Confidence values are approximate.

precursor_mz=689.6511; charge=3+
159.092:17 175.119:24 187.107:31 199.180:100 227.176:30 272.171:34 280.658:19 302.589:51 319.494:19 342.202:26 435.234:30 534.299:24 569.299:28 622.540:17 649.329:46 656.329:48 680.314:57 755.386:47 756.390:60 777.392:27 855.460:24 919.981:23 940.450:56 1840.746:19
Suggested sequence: GHLDAWMGSTAYQDVYPR
Confidence: 0.90
Modifications: none
Error: -0.1 ppm
Matched intensity: 37%
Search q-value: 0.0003
From protein: Cholesterol oxidase (ASPBRDRAFT_204420, A0A1L9URA2)
Residues: 1263-1280
Organism: Aspergillus brasiliensis
Neutral mass: 2065.931 Da
Order not shown by the fragments: G1-W6, M7-A11
Annotation: 175.119 (y1), 272.171 (y2), 435.234 (y3), 534.299 (y4), 649.329 (y5), 777.392 (y6), 940.450 (y7), 680.314 (b6), 159.092 (W immonium)

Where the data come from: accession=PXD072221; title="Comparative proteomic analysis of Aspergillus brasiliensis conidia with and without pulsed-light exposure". Sampled organism(s): Aspergillus brasiliensis CBS 101740. Conditions of this sample: strain: CBS 101740; material: conidia; treatment: untreated control; dose: 0 J/cm2. Peptides were produced with trypsin as the protease. Mass spectrometer: Q Exactive HF.